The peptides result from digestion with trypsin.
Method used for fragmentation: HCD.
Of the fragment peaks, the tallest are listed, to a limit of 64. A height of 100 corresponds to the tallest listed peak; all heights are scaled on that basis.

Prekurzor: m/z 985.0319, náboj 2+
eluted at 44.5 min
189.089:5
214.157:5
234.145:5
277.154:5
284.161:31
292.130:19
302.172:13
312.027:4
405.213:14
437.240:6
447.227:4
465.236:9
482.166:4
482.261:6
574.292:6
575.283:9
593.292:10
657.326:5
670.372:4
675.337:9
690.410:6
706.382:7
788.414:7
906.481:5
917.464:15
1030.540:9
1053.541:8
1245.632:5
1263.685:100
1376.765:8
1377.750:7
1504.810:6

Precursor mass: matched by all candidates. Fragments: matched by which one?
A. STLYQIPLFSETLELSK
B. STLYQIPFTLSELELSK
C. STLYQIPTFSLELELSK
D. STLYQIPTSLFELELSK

Chosen: A (STLYQIPLFSETLELSK).

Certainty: 99%
Peak annotations:
| m/z | ion |
|---|---|
| 234.15 | y2 |
| 690.41 | y6 |
| 906.48 | y8 |
| 1053.54 | y9 |
| 1263.69 | y11 |
| 1376.77 | y12 |
| 1504.81 | y13 |
| 189.09 | b2 |
| 302.17 | b3 |
| 465.24 | b4 |
| 593.29 | b5 |
| 706.38 | b6 |
| 284.16 | b3-H2O |
| 447.23 | b4-H2O |
| 575.28 | b5-H2O |
| 437.24 | a4 |
| 277.15 | int LY |
| 292.13 | int YQ |
| 405.21 | int LYQ |
| 574.29 | int PLFSE |
| 675.34 | int PLFSET |